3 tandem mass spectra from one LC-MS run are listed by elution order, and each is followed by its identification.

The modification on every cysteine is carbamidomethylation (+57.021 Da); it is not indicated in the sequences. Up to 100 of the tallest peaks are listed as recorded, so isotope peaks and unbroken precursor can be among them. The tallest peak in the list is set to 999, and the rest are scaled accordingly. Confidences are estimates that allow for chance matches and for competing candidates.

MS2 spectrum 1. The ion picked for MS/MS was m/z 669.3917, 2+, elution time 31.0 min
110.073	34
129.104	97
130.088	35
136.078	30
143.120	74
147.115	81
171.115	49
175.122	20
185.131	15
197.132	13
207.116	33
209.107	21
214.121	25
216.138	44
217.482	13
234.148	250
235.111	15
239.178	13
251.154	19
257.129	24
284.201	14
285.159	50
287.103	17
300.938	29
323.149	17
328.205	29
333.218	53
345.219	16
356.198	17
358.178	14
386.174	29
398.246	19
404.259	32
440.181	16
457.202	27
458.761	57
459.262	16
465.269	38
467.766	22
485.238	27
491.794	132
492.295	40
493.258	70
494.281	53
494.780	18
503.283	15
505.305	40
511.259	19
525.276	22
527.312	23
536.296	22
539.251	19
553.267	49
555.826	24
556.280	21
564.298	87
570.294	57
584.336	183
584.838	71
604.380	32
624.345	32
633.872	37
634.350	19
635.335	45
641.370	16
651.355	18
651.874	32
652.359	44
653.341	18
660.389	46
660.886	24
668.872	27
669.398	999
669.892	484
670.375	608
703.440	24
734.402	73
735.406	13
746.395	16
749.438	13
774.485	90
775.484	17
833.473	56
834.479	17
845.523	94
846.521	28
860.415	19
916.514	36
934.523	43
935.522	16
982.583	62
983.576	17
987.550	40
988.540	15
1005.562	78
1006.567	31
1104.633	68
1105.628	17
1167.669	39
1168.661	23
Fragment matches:
mz,ion
147.115,y1 +K
234.148,y2 +S
333.218,y3 +V
404.259,y4 +A
505.305,y5 +T
604.380,y6 +V
703.440,y7 +V
774.485,y8 +A
845.523,y9 +A
982.583,y10 +H
491.794,y10^2
527.312,y11^2 +A
555.826,y12^2 +G
1167.669,y13 +G
584.336,y13^2
633.872,y14^2 +V
171.115,b2 +AV
285.159,b4 +GG
356.198,b5 +A
493.258,b6 +H
564.298,b7 +A
635.335,b8 +A
734.402,b9 +V
833.473,b10 +V
934.523,b11 +T
467.766,b11^2
1005.562,b12 +A
503.283,b12^2
1104.633,b13 +V
129.104,y1-18
130.088,y1-17
216.138,y2-18
916.514,b11-18
458.761,b11-18^2
987.550,b12-18
494.281,b12-18^2
143.120,a2
328.205,a5
660.389,precursor-18^2
209.107,internal AH
214.121,internal VGG
323.149,internal GGAH
110.073,immonium H
459.262,b11-18^2 M+1
492.295,y10^2 M+1
494.780,b12-18^2 M+1
584.838,y13^2 M+1
660.886,precursor-18^2 M+1
735.406,b9 M+1
775.484,y8 M+1
834.479,b10 M+1
846.521,y9 M+1
935.522,b11 M+1
1006.567,b12 M+1
1105.628,b13 M+1
Proposed peptide: AVGGAHAAVVTAVSK
Confidence: very high
PTMs: none
Organism: Carnobacterium divergens
Observed mass: 1336.769 Da

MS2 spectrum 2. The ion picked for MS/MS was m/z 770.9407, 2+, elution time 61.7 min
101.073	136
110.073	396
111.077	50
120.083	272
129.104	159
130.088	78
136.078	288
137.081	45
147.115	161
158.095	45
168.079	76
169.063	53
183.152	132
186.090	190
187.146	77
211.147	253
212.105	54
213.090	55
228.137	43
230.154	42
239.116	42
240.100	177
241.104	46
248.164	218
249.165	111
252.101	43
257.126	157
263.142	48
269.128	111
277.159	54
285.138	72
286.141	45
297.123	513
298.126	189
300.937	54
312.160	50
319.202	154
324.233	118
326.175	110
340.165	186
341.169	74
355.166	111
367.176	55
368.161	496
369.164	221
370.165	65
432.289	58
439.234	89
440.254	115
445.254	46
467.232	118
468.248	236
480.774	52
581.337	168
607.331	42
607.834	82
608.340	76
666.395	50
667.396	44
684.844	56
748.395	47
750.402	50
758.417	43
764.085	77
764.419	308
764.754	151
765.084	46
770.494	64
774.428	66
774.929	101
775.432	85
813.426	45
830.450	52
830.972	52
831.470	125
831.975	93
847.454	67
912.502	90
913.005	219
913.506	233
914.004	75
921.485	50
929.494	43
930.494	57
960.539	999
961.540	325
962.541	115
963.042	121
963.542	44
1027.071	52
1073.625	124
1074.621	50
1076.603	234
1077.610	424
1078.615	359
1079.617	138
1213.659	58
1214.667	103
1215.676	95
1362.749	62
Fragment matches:
mz,ion
750.402,y6
960.539,y8 +PL
480.774,y8^2
1073.625,y9 +I
355.166,b4
468.248,b5 +I
581.337,b6 +I
158.095,y1-17
240.100,b3-18
440.254,a5
324.233,internal PII
326.175,internal DPI
120.083,immonium F
241.104,b3-18 M+1
961.540,y8 M+1
962.541,y8 M+2
963.542,y8 M+3
1074.621,y9 M+1
Proposed peptide: AADPIIPLSLFNNR
Confidence: high
PTMs: none
Organism: Carnobacterium divergens
Observed mass: 1539.867 Da

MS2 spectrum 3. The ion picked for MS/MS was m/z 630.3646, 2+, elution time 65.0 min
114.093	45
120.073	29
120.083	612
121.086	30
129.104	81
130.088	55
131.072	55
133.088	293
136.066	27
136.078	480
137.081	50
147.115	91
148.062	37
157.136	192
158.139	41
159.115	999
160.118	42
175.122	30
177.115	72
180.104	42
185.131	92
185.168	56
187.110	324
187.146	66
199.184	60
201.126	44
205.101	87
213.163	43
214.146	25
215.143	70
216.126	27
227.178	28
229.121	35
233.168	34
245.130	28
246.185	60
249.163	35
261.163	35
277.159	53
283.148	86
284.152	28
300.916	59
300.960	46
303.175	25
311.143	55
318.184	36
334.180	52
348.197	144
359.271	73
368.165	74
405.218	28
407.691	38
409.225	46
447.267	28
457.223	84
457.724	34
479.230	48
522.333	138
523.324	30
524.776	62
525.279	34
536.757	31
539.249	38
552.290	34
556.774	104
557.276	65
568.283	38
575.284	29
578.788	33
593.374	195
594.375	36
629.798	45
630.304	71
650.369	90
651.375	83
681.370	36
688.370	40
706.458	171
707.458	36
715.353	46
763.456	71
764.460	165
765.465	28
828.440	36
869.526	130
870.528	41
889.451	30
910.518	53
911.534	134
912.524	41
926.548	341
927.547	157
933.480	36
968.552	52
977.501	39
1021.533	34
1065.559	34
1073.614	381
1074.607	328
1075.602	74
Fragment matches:
mz,ion
147.115,y1 +K
246.185,y2 +V
359.271,y3 +L
522.333,y4 +Y
593.374,y5 +A
706.458,y6 +L
869.526,y7 +Y
926.548,y8 +G
1073.614,y9 +F
187.110,b2 +SV
334.180,b3 +F
129.104,y1-18
130.088,y1-17
159.115,a2
185.168,internal LV-28
205.101,internal FG
213.163,internal LV
249.163,internal YL-28
277.159,internal YL
368.165,internal FGY
405.218,internal GYLA
447.267,internal AYLV
120.083,immonium F
136.078,immonium Y
121.086,immonium F M+1
137.081,immonium Y M+1
160.118,a2 M+1
594.375,y5 M+1
707.458,y6 M+1
870.528,y7 M+1
927.547,y8 M+1
Proposed peptide: SVFGYLAYLVK
Confidence: very high
PTMs: none
Observed mass: 1258.715 Da
Probably co-isolated: AIYFLQIFSR, 2+, precursor 629.36. Ions: y1 175.122, b2 185.131, b3 348.197, y3 409.225, y5 650.369, y6 763.456

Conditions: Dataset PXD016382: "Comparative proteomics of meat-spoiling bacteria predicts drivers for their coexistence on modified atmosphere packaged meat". Recorded for this sample: material: bacterial cells; medium: meat simulation medium; time: exponential growth phase. The proteins were cleaved with trypsin. The mass spectrometer used was Q Exactive HF-X, with HCD as the fragmentation method.